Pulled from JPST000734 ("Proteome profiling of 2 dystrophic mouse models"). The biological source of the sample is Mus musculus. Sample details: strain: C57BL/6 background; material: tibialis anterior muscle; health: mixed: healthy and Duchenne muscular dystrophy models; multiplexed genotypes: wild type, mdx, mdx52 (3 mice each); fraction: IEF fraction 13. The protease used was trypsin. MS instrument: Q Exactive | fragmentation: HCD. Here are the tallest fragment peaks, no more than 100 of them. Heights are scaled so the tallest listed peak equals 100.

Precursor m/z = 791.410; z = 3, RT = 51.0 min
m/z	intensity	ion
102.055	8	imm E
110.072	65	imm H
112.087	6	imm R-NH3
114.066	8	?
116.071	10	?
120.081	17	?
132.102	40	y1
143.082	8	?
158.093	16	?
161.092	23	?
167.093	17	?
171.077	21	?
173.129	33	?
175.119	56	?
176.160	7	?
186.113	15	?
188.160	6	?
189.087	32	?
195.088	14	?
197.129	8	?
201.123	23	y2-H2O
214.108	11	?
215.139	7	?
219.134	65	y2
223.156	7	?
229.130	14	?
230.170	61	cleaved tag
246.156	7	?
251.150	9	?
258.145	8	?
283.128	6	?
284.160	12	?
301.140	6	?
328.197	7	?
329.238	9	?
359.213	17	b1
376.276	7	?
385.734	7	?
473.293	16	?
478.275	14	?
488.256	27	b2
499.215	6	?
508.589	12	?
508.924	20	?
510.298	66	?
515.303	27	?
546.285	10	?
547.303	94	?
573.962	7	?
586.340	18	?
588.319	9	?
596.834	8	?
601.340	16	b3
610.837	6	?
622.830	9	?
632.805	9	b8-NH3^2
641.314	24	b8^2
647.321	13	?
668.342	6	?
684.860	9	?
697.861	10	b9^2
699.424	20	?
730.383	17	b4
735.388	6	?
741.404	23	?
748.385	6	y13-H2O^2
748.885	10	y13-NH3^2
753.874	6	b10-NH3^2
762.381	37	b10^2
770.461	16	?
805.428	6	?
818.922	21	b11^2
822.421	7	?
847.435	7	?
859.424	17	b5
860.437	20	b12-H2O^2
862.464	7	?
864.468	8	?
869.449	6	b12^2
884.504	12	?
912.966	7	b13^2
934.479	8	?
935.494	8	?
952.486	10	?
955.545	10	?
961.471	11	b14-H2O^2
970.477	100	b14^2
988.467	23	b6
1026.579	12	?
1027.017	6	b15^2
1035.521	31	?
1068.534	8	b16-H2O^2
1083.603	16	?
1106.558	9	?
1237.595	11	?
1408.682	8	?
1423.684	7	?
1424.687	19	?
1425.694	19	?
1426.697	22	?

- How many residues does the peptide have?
  It contains 18 residues.

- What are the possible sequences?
  (tmt)-EELEEEHRIELTSDLTSL [99%]

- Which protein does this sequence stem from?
  Matrix-remodelling associated 7 (Mxra7, Q9D1T2), residues 134 to 151.

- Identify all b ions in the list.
  b1, b2, b3, b4, b5, b6, b8, b9, b10, b11, b12, b13, b14 and b15.